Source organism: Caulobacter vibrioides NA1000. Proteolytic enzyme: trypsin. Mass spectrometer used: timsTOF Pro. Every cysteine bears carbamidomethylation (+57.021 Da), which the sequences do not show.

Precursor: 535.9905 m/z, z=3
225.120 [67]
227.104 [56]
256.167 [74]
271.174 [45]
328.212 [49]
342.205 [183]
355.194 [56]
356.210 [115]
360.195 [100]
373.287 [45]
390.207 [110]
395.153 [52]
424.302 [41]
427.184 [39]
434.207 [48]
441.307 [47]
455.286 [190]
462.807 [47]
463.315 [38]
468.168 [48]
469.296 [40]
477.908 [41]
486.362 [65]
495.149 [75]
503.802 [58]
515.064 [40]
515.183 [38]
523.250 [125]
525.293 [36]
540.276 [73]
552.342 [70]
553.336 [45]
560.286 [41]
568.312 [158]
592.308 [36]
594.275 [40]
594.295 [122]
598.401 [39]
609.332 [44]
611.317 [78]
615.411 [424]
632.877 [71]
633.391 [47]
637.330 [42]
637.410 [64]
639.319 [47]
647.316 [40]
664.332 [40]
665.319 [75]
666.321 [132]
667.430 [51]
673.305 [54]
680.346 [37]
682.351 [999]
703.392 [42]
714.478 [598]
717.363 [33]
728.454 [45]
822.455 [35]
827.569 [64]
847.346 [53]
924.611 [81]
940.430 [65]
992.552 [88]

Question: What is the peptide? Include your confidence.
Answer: AAAKPENPLVELLIK, 99%

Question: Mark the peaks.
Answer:
- int PE, 227.10
- int LVE, 342.21
- y3, 373.29
- b8++, 390.21
- int LVEL, 455.29
- y8++, 462.81
- y4, 486.36
- int PLVEL, 552.34
- b6, 568.31
- y5, 615.41
- y11++, 632.88
- b7-H2O, 664.33
- b7-NH3, 665.32
- b7, 682.35
- y6, 714.48
- y7, 827.57
- y8, 924.61

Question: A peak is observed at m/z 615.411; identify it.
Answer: That's y5 at m/z 615.411, in other words the last 5 residues (ELLIK), charge 1+.

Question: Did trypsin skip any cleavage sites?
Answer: Missed cleavages: none.

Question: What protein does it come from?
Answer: M61 glycyl aminopeptidase (CCNA_03146, A0A0H3CCH2), residues 600 to 614.